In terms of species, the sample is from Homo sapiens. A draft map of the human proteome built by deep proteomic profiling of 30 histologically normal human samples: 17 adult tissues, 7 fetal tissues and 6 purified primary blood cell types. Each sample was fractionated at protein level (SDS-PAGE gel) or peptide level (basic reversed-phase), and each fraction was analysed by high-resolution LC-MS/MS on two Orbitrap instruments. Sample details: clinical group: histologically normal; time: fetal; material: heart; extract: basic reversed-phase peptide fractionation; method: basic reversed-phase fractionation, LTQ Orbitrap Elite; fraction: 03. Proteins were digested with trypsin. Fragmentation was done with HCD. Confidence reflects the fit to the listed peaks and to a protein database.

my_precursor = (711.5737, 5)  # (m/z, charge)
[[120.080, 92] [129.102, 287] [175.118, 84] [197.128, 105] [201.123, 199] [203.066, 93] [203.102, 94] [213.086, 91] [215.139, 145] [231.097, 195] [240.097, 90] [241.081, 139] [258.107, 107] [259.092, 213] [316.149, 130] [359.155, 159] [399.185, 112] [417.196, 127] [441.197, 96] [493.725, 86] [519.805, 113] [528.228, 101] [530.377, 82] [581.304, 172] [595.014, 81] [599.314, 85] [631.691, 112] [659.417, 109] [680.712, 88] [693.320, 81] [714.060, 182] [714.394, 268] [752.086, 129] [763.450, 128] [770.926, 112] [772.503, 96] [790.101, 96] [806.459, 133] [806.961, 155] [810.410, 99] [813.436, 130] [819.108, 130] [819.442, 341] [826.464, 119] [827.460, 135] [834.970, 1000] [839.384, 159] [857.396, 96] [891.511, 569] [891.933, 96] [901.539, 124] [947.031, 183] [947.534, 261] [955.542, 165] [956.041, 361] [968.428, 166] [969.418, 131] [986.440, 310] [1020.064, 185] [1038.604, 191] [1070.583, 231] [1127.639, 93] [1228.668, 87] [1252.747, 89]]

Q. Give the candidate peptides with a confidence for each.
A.
1. ENKNLQ(+0.98)EEISDLTEQLGSSGKTIHELEKVRK, very high

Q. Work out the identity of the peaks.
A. 834.970 = y15 2+, 891.511 = y16 2+, 956.041 = y17 2+ iso1, 819.442 = y22 3+ iso1, 986.440 = b8, 129.102 = y1-H2O, 714.394 = y19 3+ iso1, 947.534 = y17-NH3 2+ iso1, 1070.583 = y19 2+, 259.092 = int Q(+0.98)E, 201.123 = int IS, 231.097 = int TE, 1038.604 = y8, 1020.064 = y18 2+, 947.031 = y17-NH3 2+, 714.060 = y19 3+, 581.304 = b5-H2O, 968.428 = b8-H2O, 955.542 = y17 2+, 359.155 = int TEQ, 839.384 = b7-H2O, 806.961 = y14 2+ iso1, 215.139 = int LT, 241.081 = int Q(+0.98)E-H2O, 806.459 = y14 2+, 969.418 = b8-NH3, 819.108 = y22 3+, 316.149 = int ISD, 417.196 = int SDLT, 901.539 = y7, 826.464 = y15-NH3 2+, 519.805 = y8 2+, 659.417 = y5, 258.107 = int EQ, 197.128 = int LT-H2O, 772.503 = y6, 857.396 = b7, 790.101 = y21 3+, 203.102 = int TE-CO, 203.066 = int SD, 213.086 = int TE-H2O, 240.097 = int EQ-H2O, 493.725 = b8 2+, 599.314 = b5, 530.377 = y4

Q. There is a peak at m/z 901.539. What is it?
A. The annotation at m/z 901.539 is y7, which stands for the last 7 residues (ELEKVRK), charge 1+.

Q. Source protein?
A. Myosin-7 (MYH7, P12883), residues 1501 to 1531.

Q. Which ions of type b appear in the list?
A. b5, b7 and b8.

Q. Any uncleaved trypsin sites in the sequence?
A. 4, namely after K3, K21, K28 and R30.